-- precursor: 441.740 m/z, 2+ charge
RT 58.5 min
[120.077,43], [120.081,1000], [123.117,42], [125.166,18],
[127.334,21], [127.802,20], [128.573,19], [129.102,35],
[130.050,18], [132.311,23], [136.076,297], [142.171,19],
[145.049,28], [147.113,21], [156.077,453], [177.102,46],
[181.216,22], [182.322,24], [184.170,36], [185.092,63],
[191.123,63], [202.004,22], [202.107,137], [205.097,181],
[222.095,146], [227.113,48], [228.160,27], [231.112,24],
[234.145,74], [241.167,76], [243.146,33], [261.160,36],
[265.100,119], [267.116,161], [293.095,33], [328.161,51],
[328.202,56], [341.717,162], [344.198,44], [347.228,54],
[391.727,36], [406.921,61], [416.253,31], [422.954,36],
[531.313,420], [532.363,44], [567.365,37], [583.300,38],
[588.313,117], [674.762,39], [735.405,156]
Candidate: FGFPSLSK (99%)
Mods: none
Calculated mass: 881.4647 Da
Share of listed intensity explained: 43%
Bonds covered: 6 of 7
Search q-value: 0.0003
Protein match: NifX-associated nitrogen fixation protein (THSYN_21440, A0A2K8UCE8)
Protein positions: 125-132
Protein's organism: Candidatus Thiodictyon
Neutral mass: 881.465 Da
Stretches of unproven order: P4-S5
Ion assignments: 147.113 y_1+ +K, 234.145 y_2+ +S, 347.228 y_3+ +L, 531.313 y_5+ +PS, 735.405 y_7+ +GF, 205.097 b_2+ +FG, 129.102 y_1-H2O+, 416.253 y_4-H2O+, 177.102 a_2+, 185.092 PS internal, 120.081 imm F

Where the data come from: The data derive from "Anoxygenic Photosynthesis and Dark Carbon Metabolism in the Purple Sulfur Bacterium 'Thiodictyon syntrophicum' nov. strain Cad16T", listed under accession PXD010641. The sample was taken from Candidatus Thiodictyon syntrophicum str. Cad16. Cell pellets lysed in sodium deoxycholate, sonicated, digested with iST kit; nanoLC C18 column, Q Exactive DDA, label-free quantification with MaxQuant. Conditions of this sample: strain: Cad16T; genome: GCA_002813775.1; material: cells from in situ dialysis bag culture; medium: autotrophic Pfennig's medium II; setting: Lake Cadagno chemocline, in situ. Digested with trypsin. The measurements used Q Exactive as the mass spectrometer and HCD for fragmentation.